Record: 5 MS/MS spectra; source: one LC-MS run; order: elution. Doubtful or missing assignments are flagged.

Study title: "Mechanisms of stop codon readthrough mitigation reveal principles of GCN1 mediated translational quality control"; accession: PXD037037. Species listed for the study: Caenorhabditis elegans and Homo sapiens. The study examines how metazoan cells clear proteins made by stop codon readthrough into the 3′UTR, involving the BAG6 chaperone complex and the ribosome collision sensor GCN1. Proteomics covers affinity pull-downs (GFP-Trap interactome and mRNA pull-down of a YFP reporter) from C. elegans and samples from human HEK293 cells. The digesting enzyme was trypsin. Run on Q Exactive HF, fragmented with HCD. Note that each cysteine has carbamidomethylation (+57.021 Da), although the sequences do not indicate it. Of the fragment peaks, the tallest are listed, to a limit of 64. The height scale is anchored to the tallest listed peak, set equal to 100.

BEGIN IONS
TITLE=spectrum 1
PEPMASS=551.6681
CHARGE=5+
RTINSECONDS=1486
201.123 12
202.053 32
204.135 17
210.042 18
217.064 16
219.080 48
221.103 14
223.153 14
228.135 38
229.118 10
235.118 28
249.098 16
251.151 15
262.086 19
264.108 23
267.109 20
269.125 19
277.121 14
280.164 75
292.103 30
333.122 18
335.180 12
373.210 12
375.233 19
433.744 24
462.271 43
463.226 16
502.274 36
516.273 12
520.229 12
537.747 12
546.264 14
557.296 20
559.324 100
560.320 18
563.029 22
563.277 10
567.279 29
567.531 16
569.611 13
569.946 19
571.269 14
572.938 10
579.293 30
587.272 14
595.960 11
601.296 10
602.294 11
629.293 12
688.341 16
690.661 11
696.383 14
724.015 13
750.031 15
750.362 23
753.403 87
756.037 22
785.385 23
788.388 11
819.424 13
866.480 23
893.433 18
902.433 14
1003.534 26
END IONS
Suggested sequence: GVAM(ox)NPVEHPHGGGNH(ox)QHIGHPSTVR (confidence 30%); GVAMNP(ox)VEHPHGGGNH(ox)QHIGHPSTVR (confidence 10%); GVAMNPVEH(ox)PHGGGNH(ox)QHIGHPSTVR (confidence 10%); something unlisted (confidence 50%)
These differ only in where the modification sits.
Interpreted peaks (first sequence):
201.12,int TV
219.08,int AM(ox)
223.15,int HI-CO
228.14,b3
229.12,int VE
235.12,int HP
249.10,int EH-H2O
251.15,int HI
262.09,int M(ox)N
267.11,int EH
280.16,y5 2+
333.12,int AM(ox)N
335.18,y9 3+
375.23,y3
433.74,y8 2+
462.27,y4
463.23,int PVEH
502.27,y9 2+
520.23,int PHGGGN
557.30,y10-H2O 2+
559.32,y5
569.61,y16 3+
569.95,y16 3+ M+1
690.66,y19 3+
696.38,y6
753.40,y7
756.04,y21 3+
785.39,y15 2+
866.48,y8
893.43,y17-H2O 2+
902.43,y17 2+
1003.53,y9

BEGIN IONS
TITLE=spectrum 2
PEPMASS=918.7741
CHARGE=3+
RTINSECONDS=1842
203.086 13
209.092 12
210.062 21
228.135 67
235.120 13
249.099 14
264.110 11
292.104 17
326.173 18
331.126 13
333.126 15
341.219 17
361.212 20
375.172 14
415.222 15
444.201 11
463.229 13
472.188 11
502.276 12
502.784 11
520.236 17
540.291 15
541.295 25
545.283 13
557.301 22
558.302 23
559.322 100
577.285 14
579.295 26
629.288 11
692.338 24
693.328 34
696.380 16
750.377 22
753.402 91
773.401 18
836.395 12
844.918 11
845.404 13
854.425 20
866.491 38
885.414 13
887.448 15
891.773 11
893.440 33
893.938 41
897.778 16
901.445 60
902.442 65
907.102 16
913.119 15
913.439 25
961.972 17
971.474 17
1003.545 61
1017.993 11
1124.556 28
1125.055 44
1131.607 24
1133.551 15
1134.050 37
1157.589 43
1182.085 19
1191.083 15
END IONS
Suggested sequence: GVAM(ox)NPVEHP(ox)HGGGNHQHIGHPSTVR (confidence 15%); GVAM(ox)NPVEHPH(ox)GGGNHQHIGHPSTVR (confidence 10%); GVAM(ox)NPVEHPHGGGNH(ox)QHIGHPSTVR (confidence 10%); something unlisted (confidence 65%)
These differ only in where the modification sits.
Interpreted peaks (first sequence):
228.14,b3
235.12,int HP
326.17,int PVE
333.13,int AM(ox)N
375.17,b4
463.23,int PVEH
472.19,b5-NH3
502.28,y9 2+
557.30,y10-H2O 2+
559.32,y5
696.38,y6
750.38,b8-CH4SO
753.40,y7
866.49,y8
893.44,y17-H2O 2+
893.94,y17-NH3 2+
902.44,y17 2+
961.97,y18-H2O 2+
1003.55,y9
1124.56,y21-H2O 2+
1125.06,y21-H2O 2+ M+1
1131.61,y10
1133.55,y21 2+
1134.05,y21 2+ M+1

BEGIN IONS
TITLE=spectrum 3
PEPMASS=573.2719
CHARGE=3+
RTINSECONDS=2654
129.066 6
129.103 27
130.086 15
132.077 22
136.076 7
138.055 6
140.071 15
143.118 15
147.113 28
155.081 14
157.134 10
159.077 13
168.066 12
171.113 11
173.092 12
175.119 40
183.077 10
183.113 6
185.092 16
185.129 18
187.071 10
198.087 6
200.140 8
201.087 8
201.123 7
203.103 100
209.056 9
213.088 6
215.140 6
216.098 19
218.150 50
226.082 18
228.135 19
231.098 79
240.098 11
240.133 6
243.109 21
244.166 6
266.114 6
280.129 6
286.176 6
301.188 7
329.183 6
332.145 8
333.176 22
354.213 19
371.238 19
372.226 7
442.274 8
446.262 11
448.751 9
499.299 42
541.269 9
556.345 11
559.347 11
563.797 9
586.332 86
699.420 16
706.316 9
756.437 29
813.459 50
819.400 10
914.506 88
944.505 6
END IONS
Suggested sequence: NQVAM(ox)NP(ox)HNTVFDAK (confidence 20%); NQVAM(ox)NPH(ox)NTVFDAK (confidence 15%); something unlisted (confidence 65%)
These differ only in where the modification sits.
Interpreted peaks (first sequence):
129.10,y1-H2O
130.09,y1-NH3
147.11,y1
200.14,y2-H2O
201.12,y2-NH3
218.15,y2
226.08,b2-NH3
243.11,b2
333.18,y3

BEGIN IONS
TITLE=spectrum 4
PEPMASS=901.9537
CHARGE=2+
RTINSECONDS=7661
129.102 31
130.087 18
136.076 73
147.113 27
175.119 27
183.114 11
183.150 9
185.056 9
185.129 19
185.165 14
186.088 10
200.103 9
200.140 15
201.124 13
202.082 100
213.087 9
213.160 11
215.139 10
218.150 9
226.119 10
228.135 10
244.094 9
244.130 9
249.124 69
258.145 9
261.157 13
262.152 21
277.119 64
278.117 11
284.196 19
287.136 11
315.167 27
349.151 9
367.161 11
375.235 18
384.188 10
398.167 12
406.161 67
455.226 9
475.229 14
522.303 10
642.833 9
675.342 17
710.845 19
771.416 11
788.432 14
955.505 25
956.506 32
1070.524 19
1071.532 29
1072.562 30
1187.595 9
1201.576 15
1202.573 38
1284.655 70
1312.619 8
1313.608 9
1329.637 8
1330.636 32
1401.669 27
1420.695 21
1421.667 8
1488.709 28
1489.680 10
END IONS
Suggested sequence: (+26)-SYELPDGQVITVGNER (confidence 80%); something unlisted (confidence 20%)
Interpreted peaks:
136.08,Y immonium
175.12,y1
249.12,a2
258.15,int TVG
277.12,b2
287.14,y2-NH3
398.17,int PDGQ
406.16,b3
475.23,y4
642.83,y12 2+
675.34,y6
788.43,y7
1072.56,y10
1187.60,y11
1284.66,y12

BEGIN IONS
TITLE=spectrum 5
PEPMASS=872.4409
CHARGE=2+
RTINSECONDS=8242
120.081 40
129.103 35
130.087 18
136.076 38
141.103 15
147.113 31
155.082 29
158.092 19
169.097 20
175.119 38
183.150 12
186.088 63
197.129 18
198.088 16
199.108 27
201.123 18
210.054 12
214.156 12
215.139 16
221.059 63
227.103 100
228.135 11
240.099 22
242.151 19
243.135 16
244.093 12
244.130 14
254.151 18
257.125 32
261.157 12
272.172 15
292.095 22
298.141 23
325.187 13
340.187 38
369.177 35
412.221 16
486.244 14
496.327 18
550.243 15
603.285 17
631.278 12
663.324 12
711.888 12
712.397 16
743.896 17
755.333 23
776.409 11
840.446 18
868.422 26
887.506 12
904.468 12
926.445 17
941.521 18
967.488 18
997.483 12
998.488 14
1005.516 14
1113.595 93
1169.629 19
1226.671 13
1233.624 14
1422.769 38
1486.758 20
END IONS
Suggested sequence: GM(diox)APELPEDLYHLVK (confidence 90%)
Interpreted peaks:
129.10,y1-H2O
130.09,y1-NH3
136.08,Y immonium
147.11,y1
221.06,b2
292.10,b3
298.14,int APE
340.19,int PEL
496.33,y4
603.29,a6
631.28,b6
755.33,int PEDLYH
887.51,y7
1113.60,y9
1226.67,y10